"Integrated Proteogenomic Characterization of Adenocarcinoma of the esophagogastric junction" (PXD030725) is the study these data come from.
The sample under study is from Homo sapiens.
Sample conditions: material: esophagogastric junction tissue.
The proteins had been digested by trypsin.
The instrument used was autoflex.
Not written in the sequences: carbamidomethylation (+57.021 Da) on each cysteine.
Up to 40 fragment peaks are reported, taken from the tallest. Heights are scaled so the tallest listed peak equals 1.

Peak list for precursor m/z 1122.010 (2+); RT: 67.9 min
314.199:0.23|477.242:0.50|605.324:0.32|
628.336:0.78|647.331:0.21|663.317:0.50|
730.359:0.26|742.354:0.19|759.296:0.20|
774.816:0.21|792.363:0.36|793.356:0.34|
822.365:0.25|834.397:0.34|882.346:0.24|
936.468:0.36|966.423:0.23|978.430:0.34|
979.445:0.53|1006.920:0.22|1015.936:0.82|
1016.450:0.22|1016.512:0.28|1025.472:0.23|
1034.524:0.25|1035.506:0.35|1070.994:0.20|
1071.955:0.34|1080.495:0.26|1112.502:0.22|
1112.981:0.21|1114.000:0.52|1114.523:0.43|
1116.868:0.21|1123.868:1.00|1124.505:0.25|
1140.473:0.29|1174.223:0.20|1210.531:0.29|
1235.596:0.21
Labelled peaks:
mz,ion
477.242,y5
605.324,b6
663.317,y6
792.363,y7
834.397,b8
978.430,y8
1006.920,y18-H2O++
1015.936,y18++
1016.512,b10-H2O
1034.524,b10
Best candidate: LVTGSFDNTVACWEWSSGAR
Est. probability: 90%
Molecular formula: C98H143N27O32S; Theoretical neutral mass: 2242.0113 Da; Bonds covered: 8 of 19; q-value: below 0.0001; Neutral mass: 2242.005 Da; Order not shown by the fragments: L1-V2, T3-F6, D7-N8, T9-V10, A11-C12, S16-R20